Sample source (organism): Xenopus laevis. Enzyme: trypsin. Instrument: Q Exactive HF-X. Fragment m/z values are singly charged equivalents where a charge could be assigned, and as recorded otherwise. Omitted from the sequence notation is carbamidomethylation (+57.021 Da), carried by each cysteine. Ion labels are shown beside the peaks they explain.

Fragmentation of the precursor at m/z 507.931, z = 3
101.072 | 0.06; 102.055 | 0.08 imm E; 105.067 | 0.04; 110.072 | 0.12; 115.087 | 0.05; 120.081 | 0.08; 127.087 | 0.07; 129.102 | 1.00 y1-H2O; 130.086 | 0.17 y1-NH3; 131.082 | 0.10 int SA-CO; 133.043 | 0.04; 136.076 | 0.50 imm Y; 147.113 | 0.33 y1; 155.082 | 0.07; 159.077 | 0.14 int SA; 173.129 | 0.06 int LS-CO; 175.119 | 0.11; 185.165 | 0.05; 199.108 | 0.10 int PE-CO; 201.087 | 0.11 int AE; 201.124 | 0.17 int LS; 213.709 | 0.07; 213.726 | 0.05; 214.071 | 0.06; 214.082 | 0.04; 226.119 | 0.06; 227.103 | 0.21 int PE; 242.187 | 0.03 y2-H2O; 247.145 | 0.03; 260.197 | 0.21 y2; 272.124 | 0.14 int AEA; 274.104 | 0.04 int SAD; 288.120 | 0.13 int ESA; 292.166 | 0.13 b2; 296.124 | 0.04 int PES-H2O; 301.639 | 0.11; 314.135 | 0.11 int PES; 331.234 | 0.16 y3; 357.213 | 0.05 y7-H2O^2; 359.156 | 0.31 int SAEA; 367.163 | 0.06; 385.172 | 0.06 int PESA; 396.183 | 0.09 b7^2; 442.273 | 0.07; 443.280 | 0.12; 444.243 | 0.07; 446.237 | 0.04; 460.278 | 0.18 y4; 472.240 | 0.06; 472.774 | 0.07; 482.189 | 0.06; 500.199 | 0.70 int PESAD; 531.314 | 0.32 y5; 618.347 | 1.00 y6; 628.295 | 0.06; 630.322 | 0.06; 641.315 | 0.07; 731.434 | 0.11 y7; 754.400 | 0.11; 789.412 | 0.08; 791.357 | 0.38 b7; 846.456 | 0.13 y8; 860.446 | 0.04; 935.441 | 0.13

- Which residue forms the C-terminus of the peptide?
  Lysine (K)

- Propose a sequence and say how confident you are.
  1. YKPESADLSAEAIK (confidence 0.99)